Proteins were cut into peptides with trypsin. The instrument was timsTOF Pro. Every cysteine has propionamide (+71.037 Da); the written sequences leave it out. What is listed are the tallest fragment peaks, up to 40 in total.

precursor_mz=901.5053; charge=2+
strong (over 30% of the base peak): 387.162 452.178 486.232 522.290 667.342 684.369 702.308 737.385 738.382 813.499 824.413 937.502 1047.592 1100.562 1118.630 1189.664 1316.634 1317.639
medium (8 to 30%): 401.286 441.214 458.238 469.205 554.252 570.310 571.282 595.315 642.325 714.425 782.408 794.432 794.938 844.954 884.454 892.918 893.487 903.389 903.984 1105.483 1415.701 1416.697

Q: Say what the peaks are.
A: 401.286 [y3]; 714.425 [y6]; 813.499 [y7]; 1047.592 [y9]; 1118.630 [y10]; 1189.664 [y11]; 794.432 [y15(2+)]; 844.954 [y16(2+)]; 684.369 [b7]; 595.315 [b6-H2O]; 667.342 [b7-NH3]; 737.385 [b8-H2O]; 738.382 [b8-NH3]; 884.454 [b9-H2O]; 794.938 [y15(2+) 13C]

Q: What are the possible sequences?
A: ITLGNNAAFSVNQAIIR [99%]

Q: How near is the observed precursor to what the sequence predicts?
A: From the calculated m/z, 901.4996, an error of +6.3 ppm follows.

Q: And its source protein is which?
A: Armadillo repeat-containing protein 10 (ARMC10, Q8N2F6), residues 119 to 135.

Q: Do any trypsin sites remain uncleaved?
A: Zero missed sites.

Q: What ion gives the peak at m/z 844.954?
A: It is y16(2+) at m/z 844.954: the last 16 residues (TLGNNAAFSVNQAIIR), charge 2+.